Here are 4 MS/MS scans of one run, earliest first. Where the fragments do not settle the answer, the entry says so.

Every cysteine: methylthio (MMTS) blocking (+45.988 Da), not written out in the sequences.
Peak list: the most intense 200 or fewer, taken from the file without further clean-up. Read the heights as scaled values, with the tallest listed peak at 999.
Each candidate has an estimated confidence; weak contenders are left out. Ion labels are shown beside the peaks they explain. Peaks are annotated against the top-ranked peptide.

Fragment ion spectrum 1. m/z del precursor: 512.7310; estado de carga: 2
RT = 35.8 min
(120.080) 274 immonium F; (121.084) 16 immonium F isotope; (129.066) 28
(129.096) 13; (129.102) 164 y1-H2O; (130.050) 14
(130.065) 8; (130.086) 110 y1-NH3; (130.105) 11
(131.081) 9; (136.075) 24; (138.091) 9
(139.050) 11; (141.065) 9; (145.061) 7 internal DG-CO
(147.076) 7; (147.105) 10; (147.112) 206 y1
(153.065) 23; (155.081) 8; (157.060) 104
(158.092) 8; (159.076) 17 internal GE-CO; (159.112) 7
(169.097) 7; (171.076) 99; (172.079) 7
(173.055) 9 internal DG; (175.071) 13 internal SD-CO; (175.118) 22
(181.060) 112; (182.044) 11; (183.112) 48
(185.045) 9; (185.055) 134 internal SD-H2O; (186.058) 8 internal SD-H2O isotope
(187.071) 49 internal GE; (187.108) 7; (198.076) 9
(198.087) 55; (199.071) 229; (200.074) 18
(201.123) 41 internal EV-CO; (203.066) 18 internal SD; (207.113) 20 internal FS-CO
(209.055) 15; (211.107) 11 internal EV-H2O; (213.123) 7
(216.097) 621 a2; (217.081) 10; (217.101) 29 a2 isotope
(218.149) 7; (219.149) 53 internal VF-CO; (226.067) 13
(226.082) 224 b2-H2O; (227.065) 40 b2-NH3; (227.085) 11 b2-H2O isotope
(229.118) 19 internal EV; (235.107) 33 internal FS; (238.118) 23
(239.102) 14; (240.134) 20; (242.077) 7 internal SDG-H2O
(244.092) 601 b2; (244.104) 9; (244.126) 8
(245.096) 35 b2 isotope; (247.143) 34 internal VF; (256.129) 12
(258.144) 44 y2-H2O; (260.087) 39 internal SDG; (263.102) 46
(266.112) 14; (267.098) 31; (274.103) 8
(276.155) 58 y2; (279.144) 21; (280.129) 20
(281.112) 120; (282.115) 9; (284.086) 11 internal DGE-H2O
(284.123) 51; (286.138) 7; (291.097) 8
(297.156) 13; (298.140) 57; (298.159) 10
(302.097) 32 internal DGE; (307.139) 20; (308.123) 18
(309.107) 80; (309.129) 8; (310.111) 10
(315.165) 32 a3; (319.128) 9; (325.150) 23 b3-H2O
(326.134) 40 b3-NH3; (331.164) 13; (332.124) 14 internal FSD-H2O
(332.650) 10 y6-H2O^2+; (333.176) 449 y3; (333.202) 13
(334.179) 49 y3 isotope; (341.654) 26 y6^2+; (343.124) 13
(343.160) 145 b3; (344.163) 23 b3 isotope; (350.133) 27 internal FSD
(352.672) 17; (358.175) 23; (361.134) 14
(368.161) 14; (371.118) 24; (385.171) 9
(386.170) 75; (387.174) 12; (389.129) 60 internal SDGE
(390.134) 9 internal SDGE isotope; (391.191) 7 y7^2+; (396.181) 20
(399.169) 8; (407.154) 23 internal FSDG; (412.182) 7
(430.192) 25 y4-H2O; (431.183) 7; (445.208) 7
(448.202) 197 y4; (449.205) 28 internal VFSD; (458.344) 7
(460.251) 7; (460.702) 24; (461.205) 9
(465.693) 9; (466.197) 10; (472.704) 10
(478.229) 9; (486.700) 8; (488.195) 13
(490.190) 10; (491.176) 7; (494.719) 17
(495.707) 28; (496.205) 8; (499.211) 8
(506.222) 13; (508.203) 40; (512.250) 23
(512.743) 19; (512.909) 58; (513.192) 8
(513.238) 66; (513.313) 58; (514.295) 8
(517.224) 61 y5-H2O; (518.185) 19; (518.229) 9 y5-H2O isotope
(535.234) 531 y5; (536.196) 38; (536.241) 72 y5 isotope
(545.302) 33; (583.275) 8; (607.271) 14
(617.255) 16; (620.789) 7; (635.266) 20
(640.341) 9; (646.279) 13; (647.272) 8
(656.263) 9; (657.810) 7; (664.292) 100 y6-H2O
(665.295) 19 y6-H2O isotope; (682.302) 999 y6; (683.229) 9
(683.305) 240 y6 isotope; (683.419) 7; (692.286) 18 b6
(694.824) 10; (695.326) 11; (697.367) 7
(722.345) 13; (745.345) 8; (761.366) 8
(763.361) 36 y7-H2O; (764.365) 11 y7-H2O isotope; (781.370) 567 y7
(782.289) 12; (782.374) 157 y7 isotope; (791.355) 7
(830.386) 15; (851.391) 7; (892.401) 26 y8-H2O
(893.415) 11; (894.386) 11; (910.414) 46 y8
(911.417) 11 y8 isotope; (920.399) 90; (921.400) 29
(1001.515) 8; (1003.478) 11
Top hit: NEVFSDGEK (prob. 0.99)
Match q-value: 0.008

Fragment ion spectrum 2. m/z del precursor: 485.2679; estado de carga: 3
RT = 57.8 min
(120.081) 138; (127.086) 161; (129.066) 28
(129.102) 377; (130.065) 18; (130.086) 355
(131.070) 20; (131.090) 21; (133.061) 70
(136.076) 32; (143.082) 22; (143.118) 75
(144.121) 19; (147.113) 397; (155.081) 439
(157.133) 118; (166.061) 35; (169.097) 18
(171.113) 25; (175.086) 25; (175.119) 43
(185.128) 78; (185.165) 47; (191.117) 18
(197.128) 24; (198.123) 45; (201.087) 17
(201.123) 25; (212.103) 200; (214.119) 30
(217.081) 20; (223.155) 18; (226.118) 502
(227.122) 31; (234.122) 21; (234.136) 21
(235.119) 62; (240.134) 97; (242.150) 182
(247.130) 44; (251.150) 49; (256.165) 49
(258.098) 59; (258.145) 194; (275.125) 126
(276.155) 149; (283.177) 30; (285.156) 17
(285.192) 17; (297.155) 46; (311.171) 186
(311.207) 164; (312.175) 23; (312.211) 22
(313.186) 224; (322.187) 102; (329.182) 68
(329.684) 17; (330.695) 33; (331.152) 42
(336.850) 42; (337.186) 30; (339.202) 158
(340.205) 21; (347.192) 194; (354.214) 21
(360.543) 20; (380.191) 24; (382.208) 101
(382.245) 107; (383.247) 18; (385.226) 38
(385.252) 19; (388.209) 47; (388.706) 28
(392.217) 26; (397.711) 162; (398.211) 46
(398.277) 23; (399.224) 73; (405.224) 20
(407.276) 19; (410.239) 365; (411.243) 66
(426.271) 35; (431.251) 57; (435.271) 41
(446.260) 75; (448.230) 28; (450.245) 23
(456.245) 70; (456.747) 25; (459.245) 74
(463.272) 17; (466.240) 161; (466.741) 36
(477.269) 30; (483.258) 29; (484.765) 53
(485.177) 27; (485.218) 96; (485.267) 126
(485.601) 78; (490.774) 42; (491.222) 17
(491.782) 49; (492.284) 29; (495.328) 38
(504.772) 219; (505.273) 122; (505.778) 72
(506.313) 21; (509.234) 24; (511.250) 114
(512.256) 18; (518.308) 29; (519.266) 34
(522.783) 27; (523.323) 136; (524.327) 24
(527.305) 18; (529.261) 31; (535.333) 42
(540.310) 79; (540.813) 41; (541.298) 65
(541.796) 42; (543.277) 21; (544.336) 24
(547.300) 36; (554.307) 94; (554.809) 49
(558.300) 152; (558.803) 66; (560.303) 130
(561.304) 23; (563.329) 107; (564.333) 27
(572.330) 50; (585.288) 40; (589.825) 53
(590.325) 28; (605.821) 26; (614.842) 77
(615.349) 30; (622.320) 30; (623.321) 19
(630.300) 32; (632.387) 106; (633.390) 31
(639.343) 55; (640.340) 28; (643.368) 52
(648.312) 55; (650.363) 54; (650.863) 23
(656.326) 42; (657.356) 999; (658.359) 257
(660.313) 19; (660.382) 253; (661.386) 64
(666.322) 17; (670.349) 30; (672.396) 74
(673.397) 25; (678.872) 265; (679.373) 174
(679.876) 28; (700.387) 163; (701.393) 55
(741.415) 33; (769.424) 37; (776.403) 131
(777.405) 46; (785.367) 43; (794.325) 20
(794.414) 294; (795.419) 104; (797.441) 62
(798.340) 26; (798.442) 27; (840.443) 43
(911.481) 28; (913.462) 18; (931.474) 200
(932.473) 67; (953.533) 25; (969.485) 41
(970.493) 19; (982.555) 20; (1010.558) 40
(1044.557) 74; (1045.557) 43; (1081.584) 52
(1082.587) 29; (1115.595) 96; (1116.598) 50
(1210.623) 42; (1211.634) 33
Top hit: no peptide assigned

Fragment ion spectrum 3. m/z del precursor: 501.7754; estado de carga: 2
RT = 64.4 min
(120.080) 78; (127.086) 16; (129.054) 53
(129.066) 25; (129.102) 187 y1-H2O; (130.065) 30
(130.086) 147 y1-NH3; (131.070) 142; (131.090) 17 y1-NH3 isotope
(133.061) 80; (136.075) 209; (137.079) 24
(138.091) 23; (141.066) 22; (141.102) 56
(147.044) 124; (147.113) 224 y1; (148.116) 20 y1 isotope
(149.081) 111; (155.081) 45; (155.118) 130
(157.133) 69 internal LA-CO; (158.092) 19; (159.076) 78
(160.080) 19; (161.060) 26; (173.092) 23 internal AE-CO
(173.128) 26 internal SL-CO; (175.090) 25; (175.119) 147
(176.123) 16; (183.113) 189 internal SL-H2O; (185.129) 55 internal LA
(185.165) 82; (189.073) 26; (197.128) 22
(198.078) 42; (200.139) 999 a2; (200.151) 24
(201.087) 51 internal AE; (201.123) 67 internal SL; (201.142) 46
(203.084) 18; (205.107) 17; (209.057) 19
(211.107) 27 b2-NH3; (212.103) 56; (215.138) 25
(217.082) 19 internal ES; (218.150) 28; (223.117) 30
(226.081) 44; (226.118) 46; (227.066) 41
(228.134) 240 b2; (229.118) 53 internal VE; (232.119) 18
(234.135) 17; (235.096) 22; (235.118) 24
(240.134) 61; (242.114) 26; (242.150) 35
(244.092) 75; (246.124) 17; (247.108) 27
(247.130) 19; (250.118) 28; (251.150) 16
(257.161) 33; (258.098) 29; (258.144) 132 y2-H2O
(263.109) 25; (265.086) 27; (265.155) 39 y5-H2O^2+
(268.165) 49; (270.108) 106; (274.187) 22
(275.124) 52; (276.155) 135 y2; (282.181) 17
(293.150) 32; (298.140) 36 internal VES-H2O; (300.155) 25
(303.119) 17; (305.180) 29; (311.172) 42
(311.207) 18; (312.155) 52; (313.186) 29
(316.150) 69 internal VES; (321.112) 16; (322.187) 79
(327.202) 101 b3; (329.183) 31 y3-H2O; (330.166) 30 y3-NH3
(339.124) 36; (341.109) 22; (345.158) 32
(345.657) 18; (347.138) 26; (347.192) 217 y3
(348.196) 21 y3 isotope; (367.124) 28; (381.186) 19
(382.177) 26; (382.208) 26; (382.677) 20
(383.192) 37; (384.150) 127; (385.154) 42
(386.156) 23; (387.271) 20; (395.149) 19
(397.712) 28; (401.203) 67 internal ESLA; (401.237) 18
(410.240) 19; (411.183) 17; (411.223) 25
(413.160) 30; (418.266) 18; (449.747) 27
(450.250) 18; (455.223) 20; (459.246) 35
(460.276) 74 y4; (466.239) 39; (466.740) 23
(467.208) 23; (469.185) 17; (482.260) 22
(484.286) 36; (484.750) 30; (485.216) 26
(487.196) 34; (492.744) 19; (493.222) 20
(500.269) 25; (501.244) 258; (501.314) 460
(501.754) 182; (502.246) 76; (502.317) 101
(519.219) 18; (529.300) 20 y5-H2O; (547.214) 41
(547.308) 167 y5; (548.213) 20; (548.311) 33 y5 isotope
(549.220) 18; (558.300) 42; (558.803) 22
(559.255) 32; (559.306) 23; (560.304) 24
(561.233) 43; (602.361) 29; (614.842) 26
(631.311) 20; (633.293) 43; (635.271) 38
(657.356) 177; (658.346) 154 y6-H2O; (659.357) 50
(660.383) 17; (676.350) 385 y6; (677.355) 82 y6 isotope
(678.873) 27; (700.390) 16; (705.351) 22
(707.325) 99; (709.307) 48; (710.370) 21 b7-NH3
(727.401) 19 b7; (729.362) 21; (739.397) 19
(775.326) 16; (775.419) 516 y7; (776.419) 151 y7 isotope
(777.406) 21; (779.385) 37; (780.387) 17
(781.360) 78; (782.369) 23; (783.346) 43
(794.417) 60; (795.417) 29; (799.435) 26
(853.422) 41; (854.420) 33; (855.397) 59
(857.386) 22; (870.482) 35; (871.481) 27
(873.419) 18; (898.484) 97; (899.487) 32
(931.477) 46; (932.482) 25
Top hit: NLVESLAEK (prob. 0.99)
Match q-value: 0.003

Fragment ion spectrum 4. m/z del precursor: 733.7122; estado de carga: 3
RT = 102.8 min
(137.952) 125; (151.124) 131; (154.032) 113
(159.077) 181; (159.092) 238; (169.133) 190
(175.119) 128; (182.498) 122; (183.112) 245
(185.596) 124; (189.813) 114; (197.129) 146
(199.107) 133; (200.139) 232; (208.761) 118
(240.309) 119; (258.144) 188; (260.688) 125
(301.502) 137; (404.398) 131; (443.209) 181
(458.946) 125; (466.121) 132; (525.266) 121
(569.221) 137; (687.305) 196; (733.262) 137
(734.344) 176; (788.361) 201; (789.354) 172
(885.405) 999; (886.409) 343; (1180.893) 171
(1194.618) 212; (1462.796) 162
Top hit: unknown

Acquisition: The analysed material came from Marchantia polymorpha. The digest was prepared with trypsin. Run on Orbitrap Exploris 480, fragmented with HCD.